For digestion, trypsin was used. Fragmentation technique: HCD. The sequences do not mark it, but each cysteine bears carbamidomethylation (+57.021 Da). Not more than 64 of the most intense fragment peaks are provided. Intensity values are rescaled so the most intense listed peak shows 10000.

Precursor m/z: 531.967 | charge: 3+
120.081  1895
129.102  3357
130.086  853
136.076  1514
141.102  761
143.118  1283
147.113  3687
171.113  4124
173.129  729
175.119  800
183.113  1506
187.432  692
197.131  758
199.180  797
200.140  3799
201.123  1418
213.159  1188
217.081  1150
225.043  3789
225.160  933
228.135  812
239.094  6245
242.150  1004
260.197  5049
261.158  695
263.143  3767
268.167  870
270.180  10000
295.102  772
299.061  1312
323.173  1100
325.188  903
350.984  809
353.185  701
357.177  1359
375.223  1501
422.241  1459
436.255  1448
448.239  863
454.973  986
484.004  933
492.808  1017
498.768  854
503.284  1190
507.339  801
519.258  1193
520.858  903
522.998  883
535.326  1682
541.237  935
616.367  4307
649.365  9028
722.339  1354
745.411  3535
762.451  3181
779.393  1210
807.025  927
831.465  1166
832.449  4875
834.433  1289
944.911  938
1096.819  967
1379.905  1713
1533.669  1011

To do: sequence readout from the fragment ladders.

The precursor m/z of 531.967 at charge 3+ translates to a neutral mass of 1592.879 Da.

y ladder, starting at 19.018 for water plus a proton, read from the C-terminus:
y1 147.113: +128.095 = K
y2 260.197: +113.084 = L/I
y3 375.223: +115.026 = possibly D
y4 503.284: +128.061 = Q
y5 616.367: +113.083 = L/I
y6 745.411: +129.044 = E
y7 832.449: +87.038 = S
Last y -> MH+ (whole peptide): 761.44 = residues left unassigned

b fragments, read from the N-terminus, starting with one proton (1.007):
b ion 268.167: +267.160 = residues left unassigned
b ion 436.255: +168.088 = a gap, perhaps A + P
b ion 535.326: +99.071 = V
b ion 649.365: +114.039 = N
b ion 762.451: +113.086 = L/I

So far the sequence reads [267.160][168.088]VNLSELQ[115.026]LK, with masses in place of the unread parts. L = Leu or Ile.

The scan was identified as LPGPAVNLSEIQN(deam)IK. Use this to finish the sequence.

- LPG: calculated 267.158, observed 267.160
- PA: calculated 168.090, observed 168.088
- N(deam): calculated 115.027, observed 115.026
The whole peptide comes to 1592.877 Da, against 1592.879 measured.

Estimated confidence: secure
Interpreted peaks: [(129.102, "y1-H2O"), (130.086, "y1-NH3"), (147.113, "y1"), (260.197, "y2"), (268.167, "b3"), (323.173, "internal-PGPA"), (325.188, "internal-GPAV"), (357.177, "internal-IQN(deam)"), (375.223, "y3"), (422.241, "internal-PGPAV"), (436.255, "b5"), (503.284, "y4"), (535.326, "b6"), (616.367, "y5"), (649.365, "b7"), (745.411, "y6"), (762.451, "b8"), (831.465, "b9-H2O"), (832.449, "y7")]